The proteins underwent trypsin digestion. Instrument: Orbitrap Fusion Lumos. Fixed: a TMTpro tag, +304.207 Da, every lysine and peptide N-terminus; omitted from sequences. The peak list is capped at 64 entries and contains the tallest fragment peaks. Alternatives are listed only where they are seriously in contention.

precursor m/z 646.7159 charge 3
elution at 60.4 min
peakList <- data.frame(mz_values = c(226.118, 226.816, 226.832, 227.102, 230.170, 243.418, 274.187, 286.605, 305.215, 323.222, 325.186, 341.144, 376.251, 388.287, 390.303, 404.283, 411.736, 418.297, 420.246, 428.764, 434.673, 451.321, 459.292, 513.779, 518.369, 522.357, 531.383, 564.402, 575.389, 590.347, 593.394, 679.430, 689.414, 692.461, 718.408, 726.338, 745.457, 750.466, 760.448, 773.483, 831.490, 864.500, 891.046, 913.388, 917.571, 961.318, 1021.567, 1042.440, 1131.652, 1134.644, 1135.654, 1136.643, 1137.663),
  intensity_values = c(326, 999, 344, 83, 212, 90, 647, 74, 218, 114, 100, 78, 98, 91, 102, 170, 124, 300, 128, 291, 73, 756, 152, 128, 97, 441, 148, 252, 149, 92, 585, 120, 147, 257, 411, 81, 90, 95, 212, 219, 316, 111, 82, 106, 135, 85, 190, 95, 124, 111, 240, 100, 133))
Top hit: ILNQTM[Oxidation]PQVAAK
Match confidence: high
Chemical formula: C73[13C]14H150N18[15N]4O24S | Precursor mass error: -0.3 ppm | Explained intensity: 33% | Bonds covered: 8 of 11 | Residues the ladder does not order: N3-Q4, T5-M6, P7-Q8
What each peak is:
y1	451.321
y3	593.394
y2	522.357
b1	418.297
y4	692.461
b4	773.483
cleaved tag	305.215
b6	1021.567
y6^2	459.292
b2	531.383
y6	917.571
a1	390.303
internal PQV	325.186